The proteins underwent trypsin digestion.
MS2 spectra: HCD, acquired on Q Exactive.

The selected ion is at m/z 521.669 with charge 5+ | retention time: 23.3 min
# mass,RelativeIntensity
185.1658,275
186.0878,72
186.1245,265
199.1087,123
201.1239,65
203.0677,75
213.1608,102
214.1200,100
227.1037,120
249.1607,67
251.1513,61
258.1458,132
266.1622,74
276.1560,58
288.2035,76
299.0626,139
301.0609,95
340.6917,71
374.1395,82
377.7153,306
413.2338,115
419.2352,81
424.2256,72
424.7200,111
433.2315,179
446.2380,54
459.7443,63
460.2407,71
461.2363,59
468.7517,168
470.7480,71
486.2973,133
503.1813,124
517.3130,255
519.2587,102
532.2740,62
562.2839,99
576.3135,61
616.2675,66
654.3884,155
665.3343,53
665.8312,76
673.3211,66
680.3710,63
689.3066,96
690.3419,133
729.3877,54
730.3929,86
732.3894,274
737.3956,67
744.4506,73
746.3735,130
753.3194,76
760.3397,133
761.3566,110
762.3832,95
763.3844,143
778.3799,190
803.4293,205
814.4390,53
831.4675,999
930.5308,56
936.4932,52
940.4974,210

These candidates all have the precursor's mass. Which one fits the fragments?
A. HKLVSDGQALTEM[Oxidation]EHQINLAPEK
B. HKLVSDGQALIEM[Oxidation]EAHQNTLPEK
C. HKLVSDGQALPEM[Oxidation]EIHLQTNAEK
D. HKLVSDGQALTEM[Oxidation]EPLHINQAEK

HKLVSDGQALPEM[Oxidation]EIHLQTNAEK, listed as C. Matched fragment ions of the b and y series: 10 for A, 12 for B, 17 for C and 10 for D.

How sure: 0.99
Marked peaks: 940.50 y(8) | 803.43 y(7) | 778.38 y(13) 2+ | 433.23 b(8) 2+ | 468.75 b(9) 2+ | 690.34 y(6) | 258.15 y(2)-H2O | 746.37 y(13)-CH4SO 2+ | 503.18 int PEM[Oxidation]E | 424.72 b(8)-NH3 2+ | 519.26 y(13) 3+ | 562.28 y(5) | 374.14 int PEM[Oxidation] | 665.83 y(11) 2+ iso1 | 266.16 b(2) | 424.23 b(8)-H2O 2+ | 340.69 b(6) 2+ | 460.24 b(9)-NH3 2+ | 470.75 y(8) 2+ | 737.40 b(7) | 673.32 y(6)-NH3 | 616.27 int PEM[Oxidation]EI | 459.74 b(9)-H2O 2+ | 680.37 b(6) | 461.24 y(4) | 276.16 y(2) | 665.33 y(11) 2+ | 936.49 b(9)